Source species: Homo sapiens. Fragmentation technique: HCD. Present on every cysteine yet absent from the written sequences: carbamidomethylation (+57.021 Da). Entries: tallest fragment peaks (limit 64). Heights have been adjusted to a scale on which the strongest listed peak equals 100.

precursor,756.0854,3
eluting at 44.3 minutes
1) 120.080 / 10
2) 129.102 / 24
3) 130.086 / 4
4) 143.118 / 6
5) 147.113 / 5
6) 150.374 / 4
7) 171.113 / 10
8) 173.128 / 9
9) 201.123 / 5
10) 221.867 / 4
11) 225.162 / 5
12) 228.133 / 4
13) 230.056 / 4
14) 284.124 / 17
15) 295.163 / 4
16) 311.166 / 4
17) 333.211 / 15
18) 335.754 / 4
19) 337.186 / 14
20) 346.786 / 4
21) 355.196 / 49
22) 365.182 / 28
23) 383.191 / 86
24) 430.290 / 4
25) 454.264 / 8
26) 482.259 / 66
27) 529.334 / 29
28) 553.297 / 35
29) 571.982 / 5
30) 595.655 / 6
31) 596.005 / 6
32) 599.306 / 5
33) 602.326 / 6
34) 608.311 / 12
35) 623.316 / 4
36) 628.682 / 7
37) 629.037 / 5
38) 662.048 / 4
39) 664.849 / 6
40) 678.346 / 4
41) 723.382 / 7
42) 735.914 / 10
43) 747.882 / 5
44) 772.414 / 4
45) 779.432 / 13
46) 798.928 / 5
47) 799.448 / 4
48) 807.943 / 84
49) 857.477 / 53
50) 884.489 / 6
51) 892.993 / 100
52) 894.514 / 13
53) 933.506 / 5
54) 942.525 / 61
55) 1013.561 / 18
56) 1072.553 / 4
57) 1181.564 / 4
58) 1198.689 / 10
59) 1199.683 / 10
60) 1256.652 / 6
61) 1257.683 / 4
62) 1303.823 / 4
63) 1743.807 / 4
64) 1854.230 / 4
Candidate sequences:
  (-17.03)-QATVVAVGSGSKGKGGEIQPVSVK	99%
PTMs: cyclisation to pyroglutamate on the N-terminus
Chemical formula: C98H168N28O33
Calculated monoisotopic mass: 2265.2329 Da
Error: +0.7 ppm
Taxon: Homo sapiens
Precursor neutral mass: 2265.234 Da
Peak labels: y1-H2O = 129.102; y1-NH3 = 130.086; int. VA-CO = 143.118; y1 = 147.113; int. VA = 171.113; int. TV-CO = 173.128; int. TV = 201.123; int. AVG = 228.133; b3 = 284.124; y3 = 333.211; a4 = 355.196; b4-H2O = 365.182; b4 = 383.191; a5 = 454.264; b5 = 482.259; y5 = 529.334; b6 = 553.297; y15²⁺ = 735.914; y16²⁺ = 779.432; y17²⁺ = 807.943; y18²⁺ = 857.477; y19-NH3²⁺ = 884.489; y19²⁺ = 892.993; y20²⁺ = 942.525; y10 = 1013.561